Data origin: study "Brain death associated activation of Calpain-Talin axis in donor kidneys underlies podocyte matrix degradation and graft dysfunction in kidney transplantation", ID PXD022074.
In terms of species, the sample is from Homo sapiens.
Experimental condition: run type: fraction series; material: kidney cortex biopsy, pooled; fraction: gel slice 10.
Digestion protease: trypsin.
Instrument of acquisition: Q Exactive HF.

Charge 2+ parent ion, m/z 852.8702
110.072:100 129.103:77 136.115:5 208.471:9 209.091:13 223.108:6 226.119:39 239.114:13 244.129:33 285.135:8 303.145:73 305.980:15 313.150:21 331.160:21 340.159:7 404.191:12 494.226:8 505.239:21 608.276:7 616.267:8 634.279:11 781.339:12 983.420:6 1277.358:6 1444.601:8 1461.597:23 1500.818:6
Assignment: DKSYNNMAFETTHF - 99%
Modified residues: none
Molecular formula: C75H105N19O25S
Calculated monoisotopic mass: 1703.7250 Da
Protein's organism: Homo sapiens
Neutral mass: 1703.726 Da
What each peak is:
H immonium: 110.072
y2: 303.145
b2-H2O: 226.119
b2: 244.129
y12: 1461.597
b3-H2O: 313.150
y4: 505.239
b3: 331.160
internal TH: 239.114
y6: 781.339
y3: 404.191
y5: 634.279
b4: 494.226
y2-H2O: 285.135
y5-H2O: 616.267
y12-NH3: 1444.601
internal TTH: 340.159
b5: 608.276
y8: 983.420